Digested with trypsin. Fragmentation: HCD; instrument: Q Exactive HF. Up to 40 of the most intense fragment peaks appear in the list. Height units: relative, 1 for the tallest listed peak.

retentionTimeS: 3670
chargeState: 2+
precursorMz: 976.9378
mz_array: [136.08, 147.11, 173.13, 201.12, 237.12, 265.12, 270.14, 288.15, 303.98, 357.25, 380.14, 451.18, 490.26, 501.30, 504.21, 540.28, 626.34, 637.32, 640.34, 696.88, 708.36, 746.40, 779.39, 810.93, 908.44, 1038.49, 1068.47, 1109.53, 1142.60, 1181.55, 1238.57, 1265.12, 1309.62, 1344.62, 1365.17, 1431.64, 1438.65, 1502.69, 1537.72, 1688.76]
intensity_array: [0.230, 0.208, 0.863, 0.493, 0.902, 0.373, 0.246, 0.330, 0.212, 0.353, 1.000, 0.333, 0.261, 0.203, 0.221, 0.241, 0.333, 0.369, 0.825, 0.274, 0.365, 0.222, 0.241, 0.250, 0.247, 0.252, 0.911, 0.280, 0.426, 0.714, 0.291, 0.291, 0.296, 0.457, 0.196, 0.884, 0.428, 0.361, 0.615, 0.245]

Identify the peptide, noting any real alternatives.
TYDAASYIC[Carbamidomethyl]EAAFDEVK (almost certain, 99%)

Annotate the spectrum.
380.14 b3
1068.47 y9
237.12 a2
1431.64 y12
1181.55 y10
1344.62 y11
265.12 b2
637.32 y5
708.36 y6
1502.69 y13
451.18 b4
490.26 y4
908.44 y8
1688.76 y15
779.39 y7
136.08 imm Y
504.21 b5-H2O
147.11 y1

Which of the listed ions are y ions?
y1, y4, y5, y6, y7, y8, y9, y10, y11, y12, y13 and y15.

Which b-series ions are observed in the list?
b2, b3 and b4.

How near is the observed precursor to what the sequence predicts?
+5.2 ppm, based on a calculated m/z of 976.9328.

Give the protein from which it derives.
Lamina-associated polypeptide 2, isoform alpha (TMPO, P42166), residues 621 to 637.